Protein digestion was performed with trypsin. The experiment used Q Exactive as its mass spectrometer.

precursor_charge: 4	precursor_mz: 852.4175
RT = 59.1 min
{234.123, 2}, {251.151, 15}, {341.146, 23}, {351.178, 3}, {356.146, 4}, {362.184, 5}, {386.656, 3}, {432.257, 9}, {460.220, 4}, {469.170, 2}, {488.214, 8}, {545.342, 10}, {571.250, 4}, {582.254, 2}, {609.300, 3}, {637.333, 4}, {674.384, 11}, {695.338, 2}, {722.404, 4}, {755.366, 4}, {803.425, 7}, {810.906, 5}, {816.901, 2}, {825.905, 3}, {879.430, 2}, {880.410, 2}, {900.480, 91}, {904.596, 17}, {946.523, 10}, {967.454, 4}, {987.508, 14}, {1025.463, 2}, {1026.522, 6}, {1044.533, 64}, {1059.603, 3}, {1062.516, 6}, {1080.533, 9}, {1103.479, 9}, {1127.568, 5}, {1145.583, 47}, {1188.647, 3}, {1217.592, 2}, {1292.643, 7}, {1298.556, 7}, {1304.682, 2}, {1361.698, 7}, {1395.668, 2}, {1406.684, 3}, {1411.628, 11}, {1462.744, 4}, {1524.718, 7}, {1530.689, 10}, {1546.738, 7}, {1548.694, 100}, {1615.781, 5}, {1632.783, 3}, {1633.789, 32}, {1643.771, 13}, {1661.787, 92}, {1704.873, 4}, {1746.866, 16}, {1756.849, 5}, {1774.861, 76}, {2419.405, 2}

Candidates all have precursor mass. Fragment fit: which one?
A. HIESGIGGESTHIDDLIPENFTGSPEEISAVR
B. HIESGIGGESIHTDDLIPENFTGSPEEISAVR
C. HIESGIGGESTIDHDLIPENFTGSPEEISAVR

HIESGIGGESIHTDDLIPENFTGSPEEISAVR (B).

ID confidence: 99%
Matched peaks: 432.26 (y4), 545.34 (y5), 674.38 (y6), 803.43 (y7), 900.48 (y8), 987.51 (y9), 1044.53 (y10), 1145.58 (y11), 1292.64 (y12), 1406.68 (y13), 1632.78 (y15), 816.90 (y15^2), 251.15 (b2), 637.33 (b6), 880.41 (b9), 967.45 (b10), 1080.53 (b11), 1217.59 (b12), 609.30 (b12^2), 1548.69 (b15), 1661.79 (b16), 1774.86 (b17), 1026.52 (y10-H2O), 1127.57 (y11-H2O), 695.34 (y13-NH3^2), 362.18 (b3-H2O), 1062.52 (b11-H2O), 1530.69 (b15-H2O), 1643.77 (b16-H2O), 1756.85 (b17-H2O), 1633.79 (a16), 1746.87 (a17), 341.15 (internal PEN), 356.15 (internal PEE), 469.17 (internal HTDD), 488.21 (internal PENF)